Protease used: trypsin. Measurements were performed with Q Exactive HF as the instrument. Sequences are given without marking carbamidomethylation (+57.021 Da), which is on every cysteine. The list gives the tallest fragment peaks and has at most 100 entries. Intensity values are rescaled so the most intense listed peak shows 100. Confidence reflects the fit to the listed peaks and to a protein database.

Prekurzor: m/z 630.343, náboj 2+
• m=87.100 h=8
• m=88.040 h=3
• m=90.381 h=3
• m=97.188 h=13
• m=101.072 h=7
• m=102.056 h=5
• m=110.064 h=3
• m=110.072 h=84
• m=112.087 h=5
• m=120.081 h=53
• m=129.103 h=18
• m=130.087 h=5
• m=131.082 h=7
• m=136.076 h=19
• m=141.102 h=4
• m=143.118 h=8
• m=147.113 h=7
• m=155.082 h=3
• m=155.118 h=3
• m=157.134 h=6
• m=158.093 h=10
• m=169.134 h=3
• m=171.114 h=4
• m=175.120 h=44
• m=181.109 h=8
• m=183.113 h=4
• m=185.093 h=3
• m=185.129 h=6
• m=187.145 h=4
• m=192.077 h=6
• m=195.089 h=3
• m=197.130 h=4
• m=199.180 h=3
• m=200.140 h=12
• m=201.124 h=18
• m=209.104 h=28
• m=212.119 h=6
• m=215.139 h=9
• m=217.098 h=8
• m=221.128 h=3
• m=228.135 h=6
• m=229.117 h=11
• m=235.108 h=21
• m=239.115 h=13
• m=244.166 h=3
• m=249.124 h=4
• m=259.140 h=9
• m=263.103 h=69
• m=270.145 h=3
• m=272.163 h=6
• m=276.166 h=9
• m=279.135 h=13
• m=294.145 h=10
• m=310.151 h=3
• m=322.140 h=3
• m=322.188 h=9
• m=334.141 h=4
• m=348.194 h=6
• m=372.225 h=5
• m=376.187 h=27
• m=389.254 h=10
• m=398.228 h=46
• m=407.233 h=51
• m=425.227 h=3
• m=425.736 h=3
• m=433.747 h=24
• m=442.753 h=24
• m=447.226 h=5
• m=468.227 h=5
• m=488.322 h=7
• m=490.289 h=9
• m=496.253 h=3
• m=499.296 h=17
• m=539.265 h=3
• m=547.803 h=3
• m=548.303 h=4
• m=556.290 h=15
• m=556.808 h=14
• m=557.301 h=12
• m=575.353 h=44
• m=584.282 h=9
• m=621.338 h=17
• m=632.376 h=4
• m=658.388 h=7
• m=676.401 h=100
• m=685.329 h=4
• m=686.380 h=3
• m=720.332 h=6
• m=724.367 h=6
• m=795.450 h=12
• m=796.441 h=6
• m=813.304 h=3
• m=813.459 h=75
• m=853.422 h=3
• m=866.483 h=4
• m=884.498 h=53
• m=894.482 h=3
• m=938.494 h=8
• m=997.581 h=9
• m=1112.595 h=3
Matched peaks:
- y1+ +R, 175.120
- y2+ +T, 276.166
- y3+ +L, 389.254
- y4+ +V, 488.322
- y5+ +S, 575.353
- y6+ +T, 676.401
- y7+ +H, 813.459
- y7++, 407.233
- y8+ +A, 884.498
- y8++, 442.753
- y9+ +I, 997.581
- y9++, 499.296
- y10++ +D, 556.808
- b2+ +FD, 263.103
- b3+ +I, 376.187
- b4+ +A, 447.226
- b5+ +H, 584.282
- b6+ +T, 685.329
- y1-NH3+, 158.093
- y2-NH3+, 259.140
- y3-NH3+, 372.225
- y6-H2O+, 658.388
- y7-H2O+, 795.450
- y7-NH3+, 796.441
- y7-H2O++, 398.228
- y8-H2O+, 866.483
- y8-H2O++, 433.747
- y9-H2O++, 490.289
- y10-H2O++, 547.803
- b8-H2O+, 853.422
- a2+, 235.108
- a3+, 348.194
- a5+, 556.290
- precursor-H2O++, 621.338
- internal IA-CO, 157.134
- internal AH-CO, 181.109
- internal IA, 185.129
- internal LT-CO, 187.145
- internal LT-H2O, 197.130
- internal DI-CO, 201.124
- internal AH, 209.104
- internal LT, 215.139
- internal DI, 229.117
- internal HT, 239.115
- internal AHT, 310.151
- internal IAH, 322.188
- immonium D, 88.040
- immonium H, 110.072
- immonium R-NH3, 112.087
- immonium F, 120.081
- y10-H2O++ iso1, 548.303
Sequences that fit:
- FDIAHTSVLTR 0.99
Modified residues: none
Calculated monoisotopic mass: 1258.6670 Da
Bond coverage: 10 of 10